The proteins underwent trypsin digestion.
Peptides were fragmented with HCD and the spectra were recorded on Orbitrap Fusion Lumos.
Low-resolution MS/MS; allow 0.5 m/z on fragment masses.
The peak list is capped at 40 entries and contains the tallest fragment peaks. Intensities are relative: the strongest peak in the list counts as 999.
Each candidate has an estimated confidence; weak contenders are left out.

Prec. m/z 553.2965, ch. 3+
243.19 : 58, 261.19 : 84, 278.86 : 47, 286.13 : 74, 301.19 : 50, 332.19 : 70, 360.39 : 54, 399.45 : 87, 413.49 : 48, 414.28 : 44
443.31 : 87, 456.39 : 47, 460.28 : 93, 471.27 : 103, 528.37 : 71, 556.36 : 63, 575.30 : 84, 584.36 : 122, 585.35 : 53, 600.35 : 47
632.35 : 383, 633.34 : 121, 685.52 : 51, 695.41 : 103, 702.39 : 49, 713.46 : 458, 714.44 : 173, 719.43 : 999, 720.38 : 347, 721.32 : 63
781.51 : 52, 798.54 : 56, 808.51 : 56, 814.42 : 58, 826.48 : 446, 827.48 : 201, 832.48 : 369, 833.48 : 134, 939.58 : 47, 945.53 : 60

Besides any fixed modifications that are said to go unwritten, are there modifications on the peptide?
Nope.

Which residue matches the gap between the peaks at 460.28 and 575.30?
gap=115.02; residue=aspartate (D); residue mass=115.03

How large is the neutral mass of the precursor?
First m/z − 1.00728, then × 3: 1656.868 Da.

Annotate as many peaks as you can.
261.19: y(2)
332.19: y(3)
460.28: y(4)
575.30: y(5)
632.35: y(6)
719.43: y(7)
360.39: y(7)^2
832.48: y(8)
945.53: y(9)
301.19: b(3)
471.27: b(5)
584.36: b(6)
713.46: b(7)
826.48: b(8)
939.58: b(9)
243.19: y(2)-18
702.39: y(7)-17
814.42: y(8)-18
695.41: b(7)-18
808.51: b(8)-18
556.36: a(6)
443.31: a(5) or y(4)-17
633.34: y(6) M+1
714.44: b(7) M+1
720.38: y(7) M+1
827.48: b(8) M+1
833.48: y(8) M+1

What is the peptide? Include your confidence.
GKDGLIEILSGDQANK (prob. 99%)

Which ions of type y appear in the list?
y2, y3, y4, y5, y6, y7, y8 and y9.

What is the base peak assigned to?
m/z 719.43 is labelled y(7), which refers to the last 7 residues (SGDQANK), charge 1+.

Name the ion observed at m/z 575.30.
The peak at m/z 575.30 is the ion y(5), which here means the last 5 residues (DQANK), charge 1+.